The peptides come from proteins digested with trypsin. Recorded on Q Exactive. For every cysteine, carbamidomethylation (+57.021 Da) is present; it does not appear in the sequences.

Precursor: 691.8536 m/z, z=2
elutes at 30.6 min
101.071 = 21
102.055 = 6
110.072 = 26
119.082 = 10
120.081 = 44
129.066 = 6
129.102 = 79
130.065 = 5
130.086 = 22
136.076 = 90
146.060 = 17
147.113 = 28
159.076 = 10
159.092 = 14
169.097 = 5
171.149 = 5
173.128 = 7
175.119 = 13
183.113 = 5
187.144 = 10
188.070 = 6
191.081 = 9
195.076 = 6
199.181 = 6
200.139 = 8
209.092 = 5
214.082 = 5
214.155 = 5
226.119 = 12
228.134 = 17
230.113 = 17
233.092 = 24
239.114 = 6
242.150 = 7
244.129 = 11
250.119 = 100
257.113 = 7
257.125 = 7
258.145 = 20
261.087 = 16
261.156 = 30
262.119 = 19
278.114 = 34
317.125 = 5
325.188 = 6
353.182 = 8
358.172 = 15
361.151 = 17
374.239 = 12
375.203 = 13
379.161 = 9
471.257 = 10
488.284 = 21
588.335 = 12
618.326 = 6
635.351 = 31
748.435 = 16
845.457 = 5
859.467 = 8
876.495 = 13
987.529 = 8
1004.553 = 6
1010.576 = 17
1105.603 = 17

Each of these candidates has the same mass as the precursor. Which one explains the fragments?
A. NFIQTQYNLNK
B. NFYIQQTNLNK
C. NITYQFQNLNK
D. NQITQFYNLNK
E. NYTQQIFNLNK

E
Matches (b and y ions) = 6 for A, 6 for B, 5 for C, 4 for D and 11 for E.

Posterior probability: 0.99
Peak identities: {"101.071": "imm. Q", "120.081": "imm. F", "129.102": "y1-H2O", "130.086": "y1-NH3", "136.076": "imm. Y", "147.113": "y1", "200.139": "int NL-CO", "214.155": "int QI-CO", "228.134": "int NL", "230.113": "int TQ", "242.150": "int QI", "244.129": "y2-NH3", "250.119": "a2", "257.125": "int QQ", "261.087": "b2-NH3", "261.156": "y2", "262.119": "int FN", "278.114": "b2", "358.172": "int TQQ", "361.151": "b3-H2O", "374.239": "y3", "375.203": "int IFN", "379.161": "b3", "471.257": "y4-NH3", "488.284": "y4", "618.326": "y5-NH3", "635.351": "y5", "748.435": "y6", "859.467": "y7-NH3", "876.495": "y7", "987.529": "y8-NH3", "1004.553": "y8", "1105.603": "y9"}